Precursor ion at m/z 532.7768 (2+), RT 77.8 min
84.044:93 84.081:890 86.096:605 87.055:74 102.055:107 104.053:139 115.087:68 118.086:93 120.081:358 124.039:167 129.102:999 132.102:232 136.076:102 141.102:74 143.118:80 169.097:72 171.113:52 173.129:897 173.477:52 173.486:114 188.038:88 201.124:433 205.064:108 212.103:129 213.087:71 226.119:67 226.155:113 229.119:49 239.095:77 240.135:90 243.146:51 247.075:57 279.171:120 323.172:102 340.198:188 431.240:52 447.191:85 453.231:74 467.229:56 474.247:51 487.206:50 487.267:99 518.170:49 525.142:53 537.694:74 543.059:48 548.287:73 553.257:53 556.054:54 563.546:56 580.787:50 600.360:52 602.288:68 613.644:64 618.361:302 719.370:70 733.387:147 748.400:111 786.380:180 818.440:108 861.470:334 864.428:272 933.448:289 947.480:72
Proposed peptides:
1) SLMDPNKFL [near certain, 99%]
Share of listed intensity explained: 56%; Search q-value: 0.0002; Taxon: Homo sapiens
Peak labels: 132.102 -> y1 +L; 279.171 -> y2 +F; 618.361 -> y5 +PNK; 733.387 -> y6 +D; 864.428 -> y7 +M; 201.124 -> b2 +SL; 447.191 -> b4 +MD; 786.380 -> b7 +PNK; 933.448 -> b8 +F; 467.229 -> b8(2+); 173.129 -> a2; 212.103 -> internal PN; 213.087 -> internal DP; 243.146 -> internal NK; 247.075 -> internal MD; 340.198 -> internal PNK; 487.267 -> internal PNKF; 84.081 -> immonium K-NH3; 86.096 -> immonium L/I; 87.055 -> immonium N; 104.053 -> immonium M; 120.081 -> immonium F

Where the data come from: Derived from Homo sapiens. Recorded for this sample: run type: fraction series; strain: SK-N-MC expressing HLA-A*02:01; material: cells; health: Ewing sarcoma; treatment: interferon gamma; dose: 100 IU/mL; time: 24 h; extract: HLA class I peptides (bb7.2 immunoprecipitation); fraction: 5. Undigested sample; no protease applied. The instrument in this experiment was Orbitrap Fusion; ions were fragmented by HCD.